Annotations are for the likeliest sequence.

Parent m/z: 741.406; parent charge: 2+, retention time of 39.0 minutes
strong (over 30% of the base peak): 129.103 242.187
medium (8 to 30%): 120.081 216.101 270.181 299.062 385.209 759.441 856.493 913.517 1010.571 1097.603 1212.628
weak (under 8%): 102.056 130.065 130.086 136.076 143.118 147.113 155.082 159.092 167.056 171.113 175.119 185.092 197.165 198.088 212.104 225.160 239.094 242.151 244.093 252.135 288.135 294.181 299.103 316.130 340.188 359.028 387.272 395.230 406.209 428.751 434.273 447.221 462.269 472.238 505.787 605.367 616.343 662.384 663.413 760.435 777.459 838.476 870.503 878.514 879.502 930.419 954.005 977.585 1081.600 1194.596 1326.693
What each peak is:
| m/z | ion |
|---|---|
| 147.113 | y1 +K |
| 294.181 | y2 +F |
| 395.230 | y3 +T |
| 605.367 | y5 +PI |
| 662.384 | y6 +G |
| 759.441 | y7 +P |
| 856.493 | y8 +P |
| 428.751 | y8²⁺ |
| 913.517 | y9 +G |
| 1010.571 | y10 +P |
| 505.787 | y10²⁺ |
| 1097.603 | y11 +S |
| 1212.628 | y12 +D |
| 270.181 | b2 +(+57.02)-VL |
| 385.209 | b3 +D |
| 472.238 | b4 +S |
| 130.086 | y1-NH3 |
| 838.476 | y8-H2O |
| 129.103 | a1 |
| 242.187 | a2 |
| 155.082 | internal-PG |
| 185.092 | internal-SP |
| 252.135 | internal-PGP |
| 406.209 | internal-PGPPG |
| 462.269 | internal-PPGPI |
| 120.081 | F immonium |
Leading candidate: (+57.02)-VLDSPGPPGPITFK (confidence 70%); alternatively something else (confidence 30%)
Observed mass: 1480.797 Da

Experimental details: The specimen is from Sus scrofa domesticus. Sample details: material: decellularized heart extracellular matrix hydrogel. Protein digestion was performed with trypsin. Instrument: Q Exactive HF (fragmentation by HCD).